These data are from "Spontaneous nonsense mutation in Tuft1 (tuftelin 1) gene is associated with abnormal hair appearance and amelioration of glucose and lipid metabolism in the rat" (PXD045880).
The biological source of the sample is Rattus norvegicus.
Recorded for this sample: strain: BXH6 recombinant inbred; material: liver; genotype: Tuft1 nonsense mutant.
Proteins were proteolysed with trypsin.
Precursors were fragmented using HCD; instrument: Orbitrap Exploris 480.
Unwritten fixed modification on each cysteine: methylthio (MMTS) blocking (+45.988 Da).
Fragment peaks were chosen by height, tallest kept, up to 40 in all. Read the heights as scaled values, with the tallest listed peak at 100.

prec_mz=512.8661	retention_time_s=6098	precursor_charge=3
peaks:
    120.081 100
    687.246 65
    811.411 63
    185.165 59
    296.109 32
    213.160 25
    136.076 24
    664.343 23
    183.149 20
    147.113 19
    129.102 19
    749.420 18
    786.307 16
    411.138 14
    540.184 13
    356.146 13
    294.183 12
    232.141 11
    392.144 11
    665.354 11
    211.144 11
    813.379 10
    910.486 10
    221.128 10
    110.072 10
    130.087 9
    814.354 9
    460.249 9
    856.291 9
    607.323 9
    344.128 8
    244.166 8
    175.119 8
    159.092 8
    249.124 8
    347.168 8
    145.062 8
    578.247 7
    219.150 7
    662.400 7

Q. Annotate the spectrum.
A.
120.081	immonium F
129.102	y1-H2O
130.087	y1-NH3
145.062	b2
147.113	y1
296.109	y2
344.128	y5++
392.144	internal FED
411.138	y3
540.184	y4
687.246	y5
786.307	y6

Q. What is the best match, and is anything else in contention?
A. {"GSNTCELVFEDCK": "99%"}

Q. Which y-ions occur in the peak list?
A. y1, y2, y3, y4, y5 and y6.

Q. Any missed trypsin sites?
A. Missed cleavages: none.